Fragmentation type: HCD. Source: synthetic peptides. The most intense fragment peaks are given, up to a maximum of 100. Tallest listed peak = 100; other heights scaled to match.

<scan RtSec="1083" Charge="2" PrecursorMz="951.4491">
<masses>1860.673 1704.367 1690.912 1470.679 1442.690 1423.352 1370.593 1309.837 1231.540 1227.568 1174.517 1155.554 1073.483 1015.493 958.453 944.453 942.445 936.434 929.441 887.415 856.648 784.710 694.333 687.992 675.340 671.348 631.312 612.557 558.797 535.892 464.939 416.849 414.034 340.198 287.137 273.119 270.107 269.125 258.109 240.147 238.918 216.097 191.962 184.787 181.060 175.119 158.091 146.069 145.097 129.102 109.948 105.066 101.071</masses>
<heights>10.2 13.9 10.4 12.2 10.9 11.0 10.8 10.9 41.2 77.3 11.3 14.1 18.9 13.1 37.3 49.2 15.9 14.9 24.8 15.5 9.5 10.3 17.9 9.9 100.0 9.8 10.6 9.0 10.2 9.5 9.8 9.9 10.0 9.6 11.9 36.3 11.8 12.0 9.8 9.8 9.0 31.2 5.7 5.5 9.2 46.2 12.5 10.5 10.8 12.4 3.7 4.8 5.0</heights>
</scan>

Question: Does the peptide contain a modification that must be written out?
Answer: Nope.

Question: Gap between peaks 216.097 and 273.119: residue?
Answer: The spacing comes out at 57.022. That corresponds to glycine (G), residue mass 57.021.

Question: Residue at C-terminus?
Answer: R (arginine).

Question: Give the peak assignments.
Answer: 175.119 is y1+ +R, 675.340 is y6+, 887.415 is y8+ +PD, 944.453 is y9+ +G, 1073.483 is y10+ +E, 1174.517 is y11+ +T, 1231.540 is y12+ +G, 694.333 is y13++ +R, 216.097 is b2+ +SQ, 273.119 is b3+ +G, 671.348 is b6+ +LER, 958.453 is b9+ +GTE, 1015.493 is b10+ +G, 1227.568 is b12+ +PD, 1470.679 is b15+ +ATA, 158.091 is y1-NH3+, 287.137 is y2-NH3+, 1442.690 is a15+, 942.445 is prec-H2O++, 258.109 is internal-QE, 270.107 is internal-GPD, 101.071 is imm(Q)

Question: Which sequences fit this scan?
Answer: SQGLERGTEGPDATAQER
Estimated probability: 99%